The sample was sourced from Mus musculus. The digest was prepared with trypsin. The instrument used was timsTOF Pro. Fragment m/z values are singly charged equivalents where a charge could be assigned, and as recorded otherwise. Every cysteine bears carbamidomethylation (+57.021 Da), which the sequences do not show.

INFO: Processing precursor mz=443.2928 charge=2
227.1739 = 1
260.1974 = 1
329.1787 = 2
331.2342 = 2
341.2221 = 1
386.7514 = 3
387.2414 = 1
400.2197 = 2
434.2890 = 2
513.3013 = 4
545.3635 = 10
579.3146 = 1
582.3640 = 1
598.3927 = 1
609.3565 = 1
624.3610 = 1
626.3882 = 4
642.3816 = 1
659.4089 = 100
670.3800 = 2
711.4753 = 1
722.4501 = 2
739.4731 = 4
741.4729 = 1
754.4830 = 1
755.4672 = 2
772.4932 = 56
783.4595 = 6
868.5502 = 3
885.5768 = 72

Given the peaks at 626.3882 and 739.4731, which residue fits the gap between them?
Measured gap 113.0849 versus residue mass 113.0841: a match to leucine or isoleucine (L/I).

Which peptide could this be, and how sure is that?
LLNK[hydroxyisobutyryl]AIK 90%

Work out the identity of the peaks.
y5 at 659.4089, precursor at 885.5768, y6 at 772.4932, y4 at 545.3635, b5 at 626.3882, int(LNK[hydroxyisobutyryl]A) at 513.3013, b6 at 739.4731, y6(2+) at 386.7514, y3 at 331.2342, y6-NH3 at 755.4672, precursor-H2O(2+) at 434.2890, b6-NH3 at 722.4501, int(NK[hydroxyisobutyryl]A) at 400.2197, b2 at 227.1739, b5-NH3 at 609.3565, y2 at 260.1974, a6 at 711.4753, b3 at 341.2221, a5 at 598.3927, y5-NH3 at 642.3816

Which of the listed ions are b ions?
b2, b3, b5 and b6.

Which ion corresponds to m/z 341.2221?
The ion b3 accounts for m/z 341.2221: the first 3 residues (LLN), charge 1+.

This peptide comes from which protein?
Hexokinase-1 (Hk1, P17710), residues 244 to 250.

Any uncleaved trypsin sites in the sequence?
Zero.